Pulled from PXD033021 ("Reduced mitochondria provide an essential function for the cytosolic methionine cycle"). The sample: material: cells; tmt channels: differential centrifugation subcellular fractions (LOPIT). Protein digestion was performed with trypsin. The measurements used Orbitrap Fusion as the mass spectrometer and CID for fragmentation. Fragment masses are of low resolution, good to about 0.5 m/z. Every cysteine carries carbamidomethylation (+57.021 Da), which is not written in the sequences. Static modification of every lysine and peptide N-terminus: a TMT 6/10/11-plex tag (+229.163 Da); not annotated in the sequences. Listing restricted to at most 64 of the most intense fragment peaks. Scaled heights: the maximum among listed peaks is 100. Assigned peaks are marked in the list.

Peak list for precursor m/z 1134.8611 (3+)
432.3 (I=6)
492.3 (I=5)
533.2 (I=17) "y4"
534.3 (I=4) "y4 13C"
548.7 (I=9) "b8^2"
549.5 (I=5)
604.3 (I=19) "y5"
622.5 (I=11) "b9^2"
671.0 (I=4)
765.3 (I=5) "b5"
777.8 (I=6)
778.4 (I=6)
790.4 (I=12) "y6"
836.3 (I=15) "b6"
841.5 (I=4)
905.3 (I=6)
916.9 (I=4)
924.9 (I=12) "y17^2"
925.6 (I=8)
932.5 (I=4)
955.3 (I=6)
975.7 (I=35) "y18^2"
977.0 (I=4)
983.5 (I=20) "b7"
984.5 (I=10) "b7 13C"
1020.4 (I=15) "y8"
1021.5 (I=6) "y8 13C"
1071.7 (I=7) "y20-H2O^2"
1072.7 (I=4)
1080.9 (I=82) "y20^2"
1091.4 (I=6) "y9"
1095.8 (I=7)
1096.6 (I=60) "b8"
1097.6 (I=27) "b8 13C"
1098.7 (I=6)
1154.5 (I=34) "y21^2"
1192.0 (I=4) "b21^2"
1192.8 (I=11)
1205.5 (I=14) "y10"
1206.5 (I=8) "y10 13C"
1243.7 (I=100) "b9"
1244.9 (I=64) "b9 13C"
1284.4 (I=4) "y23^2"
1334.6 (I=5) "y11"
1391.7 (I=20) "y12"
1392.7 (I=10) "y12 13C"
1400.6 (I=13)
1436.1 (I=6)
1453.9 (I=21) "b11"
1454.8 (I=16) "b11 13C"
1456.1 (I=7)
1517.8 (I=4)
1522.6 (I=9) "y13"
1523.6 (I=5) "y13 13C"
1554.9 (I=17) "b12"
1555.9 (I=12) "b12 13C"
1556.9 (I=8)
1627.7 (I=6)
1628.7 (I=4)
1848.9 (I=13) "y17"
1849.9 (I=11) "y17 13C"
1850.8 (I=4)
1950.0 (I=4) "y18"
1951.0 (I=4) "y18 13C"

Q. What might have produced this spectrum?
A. AMSDMAFIFPITPASAMGENADDWATEQR
Probability correct: 0.99

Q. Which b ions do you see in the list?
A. b5, b6, b7, b8, b9, b11, b12 and b21.